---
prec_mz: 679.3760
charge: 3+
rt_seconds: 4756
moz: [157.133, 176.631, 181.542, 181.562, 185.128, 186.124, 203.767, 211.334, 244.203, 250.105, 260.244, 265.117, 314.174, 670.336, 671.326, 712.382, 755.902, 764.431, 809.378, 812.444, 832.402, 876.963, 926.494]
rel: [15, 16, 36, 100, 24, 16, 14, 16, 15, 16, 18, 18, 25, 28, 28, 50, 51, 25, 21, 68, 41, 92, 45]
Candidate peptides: {"ALVELSGNSPHDITSVLKR": "probable, 90%"}
Modifications: none | Theoretical neutral mass: 2035.1062 Da | Explained intensity: 44% | Backbone bonds with an ion: 5 of 18 | Protein: GEM-interacting protein (Gmip, Q6PGG2) | Protein's organism: Mus musculus
Assigned peaks: 712.38 is y(13)^2, 755.90 is y(14)^2, 812.44 is y(15)^2, 876.96 is y(16)^2, 926.49 is y(17)^2, 185.13 is b(2), 157.13 is a(2)

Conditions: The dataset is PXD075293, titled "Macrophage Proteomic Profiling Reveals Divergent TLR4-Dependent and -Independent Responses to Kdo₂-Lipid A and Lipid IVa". In terms of species, the sample is from Mus musculus. Proteins were subjected to digestion with trypsin. Data were collected with HCD fragmentation on LTQ Orbitrap Elite.